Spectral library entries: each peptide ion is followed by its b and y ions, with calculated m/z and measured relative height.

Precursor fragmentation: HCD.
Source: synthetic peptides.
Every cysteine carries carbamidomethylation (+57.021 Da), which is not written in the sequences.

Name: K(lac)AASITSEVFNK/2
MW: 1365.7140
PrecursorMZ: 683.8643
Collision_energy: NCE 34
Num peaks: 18
147.113 17 y1
261.156 30 y2
272.160 75 b2
343.198 100 b3
362.187 1 y6²⁺
408.224 54 y3
430.230 15 b4
507.293 28 y4
543.314 3 b5
636.335 8 y5
723.367 26 y6
824.415 61 y7
860.436 7 b8
937.499 28 y8
959.504 3 b9
1024.531 50 y9
1095.568 94 y10
1166.605 34 y11

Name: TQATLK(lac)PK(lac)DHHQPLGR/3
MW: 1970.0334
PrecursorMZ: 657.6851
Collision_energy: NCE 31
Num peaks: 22
175.119 23 y1
230.114 92 b2
301.151 27 b3
358.203 5 b6²⁺
402.198 8 b4
422.730 6 y7²⁺
442.277 54 y4
480.244 5 y8²⁺
515.282 1 b5
570.336 14 y5
580.302 7 y9²⁺
628.828 100 y10²⁺
707.395 12 y6
715.398 1 b6
728.886 35 y11²⁺
785.428 22 y12²⁺
835.952 31 y13²⁺
844.454 16 y7
871.471 92 y14²⁺
935.500 3 y15²⁺
1159.597 1 y9
1256.649 48 y10

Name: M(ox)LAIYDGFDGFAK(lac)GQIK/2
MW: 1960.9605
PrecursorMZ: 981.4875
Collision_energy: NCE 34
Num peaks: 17
147.113 14 y1
260.197 11 y2
261.127 100 b2
332.164 98 b3
388.255 6 y3
445.248 12 b4
445.277 29 y4
645.393 19 y5
716.430 17 y6
863.499 4 y7
920.520 22 y8
1035.547 12 y9
1182.615 4 y10
1239.637 22 y11
1354.664 16 y12
1517.727 20 y13
1630.811 10 y14

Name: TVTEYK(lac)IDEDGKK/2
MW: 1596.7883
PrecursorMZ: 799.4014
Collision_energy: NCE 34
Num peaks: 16
147.113 41 y1
201.123 100 b2
275.208 10 y2
302.171 55 b3
332.229 34 y3
431.214 12 b4
447.256 16 y4
576.299 34 y5
584.298 14 y9²⁺
594.277 25 b5
691.326 88 y6
804.410 95 y7
1004.526 64 y8
1167.589 77 y9
1296.632 36 y10
1397.679 96 y11

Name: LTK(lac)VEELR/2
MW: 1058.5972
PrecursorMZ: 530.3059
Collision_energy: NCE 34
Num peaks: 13
175.119 32 y1
215.139 14 b2
288.203 34 y2
415.255 6 b3
417.246 18 y3
423.240 11 y6²⁺
443.250 1 b7²⁺
473.764 10 y7²⁺
514.324 1 b4
546.288 58 y4
645.357 100 y5
845.473 85 y6
946.520 40 y7

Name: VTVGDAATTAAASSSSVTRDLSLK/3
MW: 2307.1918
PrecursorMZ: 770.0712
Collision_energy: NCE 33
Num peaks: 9
147.113 31 y1
201.123 79 b2
260.197 9 y2
300.192 18 b3
472.240 22 b5
543.277 18 b6
553.314 44 y10²⁺
614.314 10 b7
1105.621 100 y10

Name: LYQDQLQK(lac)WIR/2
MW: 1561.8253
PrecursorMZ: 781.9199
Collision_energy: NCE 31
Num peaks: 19
175.119 100 y1
277.155 22 b2
288.203 21 y2
401.732 6 y5²⁺
405.213 10 b3
474.282 37 y3
520.240 12 b4
522.303 5 y7²⁺
638.322 3 b9²⁺
674.398 32 y4
725.378 1 y10²⁺
761.383 8 b6
802.457 46 y5
889.441 1 b7
915.541 21 y6
1043.600 24 y7
1158.627 75 y8
1286.685 32 y9
1449.749 2 y10

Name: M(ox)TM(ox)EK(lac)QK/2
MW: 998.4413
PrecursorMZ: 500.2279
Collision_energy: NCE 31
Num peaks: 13
147.113 59 y1
249.090 50 b2
275.171 53 y2
376.186 8 y5²⁺
396.126 9 b3
426.710 10 y6²⁺
475.287 52 y3
525.168 9 b4
604.330 80 y4
725.284 4 b5
751.365 100 y5
852.413 33 y6
853.343 3 b6

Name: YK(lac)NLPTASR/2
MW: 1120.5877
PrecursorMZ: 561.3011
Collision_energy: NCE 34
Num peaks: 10
175.119 30 y1
262.151 5 y2
333.188 4 y3
364.187 31 b2
434.236 6 y4
478.230 25 b3
531.289 86 y5
644.373 25 y6
758.416 100 y7
958.532 14 y8

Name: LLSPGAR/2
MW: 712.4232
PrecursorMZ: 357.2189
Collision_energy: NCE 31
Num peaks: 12
175.119 9 y1
200.619 14 y4²⁺
227.175 25 b2
244.135 6 y5²⁺
246.156 1 y2
303.178 7 y3
314.207 4 b3
400.230 33 y4
468.282 5 b5
487.262 100 y5
539.319 1 b6
600.346 31 y6

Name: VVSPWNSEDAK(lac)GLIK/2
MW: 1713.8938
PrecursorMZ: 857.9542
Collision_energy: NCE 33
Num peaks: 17
147.113 35 y1
199.144 56 b2
260.197 17 y2
286.176 16 b3
373.281 6 y3
430.302 43 y4
630.419 19 y5
701.456 34 y6
715.370 65 y12²⁺
758.886 24 y13²⁺
816.483 24 y7
945.525 23 y8
1032.557 66 y9
1146.600 100 y10
1332.679 43 y11
1429.732 29 y12
1516.764 21 y13

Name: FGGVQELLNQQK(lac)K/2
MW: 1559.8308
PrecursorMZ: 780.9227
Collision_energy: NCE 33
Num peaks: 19
147.113 19 y1
205.097 29 b2
262.119 100 b3
347.229 44 y2
361.187 18 b4
475.287 23 y3
489.246 7 b5
603.346 18 y4
618.288 8 b6
717.389 69 y5
731.372 10 b7
830.473 67 y6
844.456 3 b8
943.557 63 y7
1072.600 63 y8
1200.658 47 y9
1299.727 5 y10
1356.748 4 y11
1413.770 5 y12